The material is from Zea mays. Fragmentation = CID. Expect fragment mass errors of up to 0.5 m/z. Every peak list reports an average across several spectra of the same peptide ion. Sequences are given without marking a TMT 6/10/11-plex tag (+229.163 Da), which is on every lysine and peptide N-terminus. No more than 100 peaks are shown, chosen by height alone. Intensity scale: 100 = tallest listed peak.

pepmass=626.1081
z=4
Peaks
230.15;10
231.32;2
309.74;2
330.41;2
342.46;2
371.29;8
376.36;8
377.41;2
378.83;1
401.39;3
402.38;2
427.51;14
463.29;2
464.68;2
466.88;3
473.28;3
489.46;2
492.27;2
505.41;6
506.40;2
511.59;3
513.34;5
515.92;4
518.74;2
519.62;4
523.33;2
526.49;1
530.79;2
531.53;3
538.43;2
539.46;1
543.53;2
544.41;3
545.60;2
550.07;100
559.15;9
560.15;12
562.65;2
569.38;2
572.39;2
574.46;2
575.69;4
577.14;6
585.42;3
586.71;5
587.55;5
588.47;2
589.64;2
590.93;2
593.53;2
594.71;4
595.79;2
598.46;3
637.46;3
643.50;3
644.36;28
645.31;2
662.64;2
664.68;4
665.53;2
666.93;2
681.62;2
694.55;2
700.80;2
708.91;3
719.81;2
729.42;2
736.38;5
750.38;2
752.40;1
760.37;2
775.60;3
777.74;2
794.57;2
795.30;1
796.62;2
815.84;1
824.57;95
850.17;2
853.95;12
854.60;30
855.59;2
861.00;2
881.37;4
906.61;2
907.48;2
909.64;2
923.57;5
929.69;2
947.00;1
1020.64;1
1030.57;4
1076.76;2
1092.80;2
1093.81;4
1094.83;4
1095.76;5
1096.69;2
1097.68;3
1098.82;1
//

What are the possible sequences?
DGEIPIPYKPDVDVEK (99%)

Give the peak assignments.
[(376.36, "y1"), (377.41, "y1 13C"), (505.41, "y2"), (506.40, "y2 13C"), (513.34, "b3-18"), (550.07, "y10(3+)"), (644.36, "b4"), (645.31, "b4 13C"), (824.57, "y10(2+)"), (854.60, "b6"), (855.59, "b6 13C"), (1030.57, "y7")]

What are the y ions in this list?
y1, y2, y7 and y10.